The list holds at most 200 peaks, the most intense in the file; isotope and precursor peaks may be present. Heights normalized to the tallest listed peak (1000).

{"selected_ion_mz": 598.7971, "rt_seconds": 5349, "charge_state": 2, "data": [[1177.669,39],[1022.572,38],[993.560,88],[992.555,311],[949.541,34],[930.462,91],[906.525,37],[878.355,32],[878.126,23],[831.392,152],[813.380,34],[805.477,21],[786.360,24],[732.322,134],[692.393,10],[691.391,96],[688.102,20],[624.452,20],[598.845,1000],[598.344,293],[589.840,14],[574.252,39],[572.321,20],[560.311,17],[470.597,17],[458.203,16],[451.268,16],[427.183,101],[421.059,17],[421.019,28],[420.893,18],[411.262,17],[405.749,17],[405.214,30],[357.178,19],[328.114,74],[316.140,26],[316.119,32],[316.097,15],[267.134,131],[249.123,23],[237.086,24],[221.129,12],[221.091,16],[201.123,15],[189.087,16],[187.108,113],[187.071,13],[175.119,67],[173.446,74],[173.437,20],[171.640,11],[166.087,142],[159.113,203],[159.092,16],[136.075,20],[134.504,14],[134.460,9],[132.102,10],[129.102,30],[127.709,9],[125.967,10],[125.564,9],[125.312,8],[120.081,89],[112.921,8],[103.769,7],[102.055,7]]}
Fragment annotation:
* 166.087 = y1 +F
* 267.134 = y2 +T
* 405.214 = b3 +KEF
* 732.322 = b6 +PDD
* 831.392 = b7 +V
* 930.462 = b8 +V
* 249.123 = y2-H2O
* 813.380 = b7-H2O
* 328.114 = internal-PDD
* 427.183 = internal-PDDV
* 102.055 = immonium E
* 120.081 = immonium F
Top hit: KEFPDDVVTF
How sure: very strong
Modifications: none
Share of listed intensity explained: 24%
Protein match: Semaphorin-3C (SEMA3C, Q99985)
Residues: 391-400
Organism: Homo sapiens
Residues whose order the peaks leave open: K1-F3, P4-D6

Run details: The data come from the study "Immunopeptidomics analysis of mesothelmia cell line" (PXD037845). The sample was obtained from Homo sapiens. Enzyme: none (no digestion step). Instrument used: Orbitrap Fusion.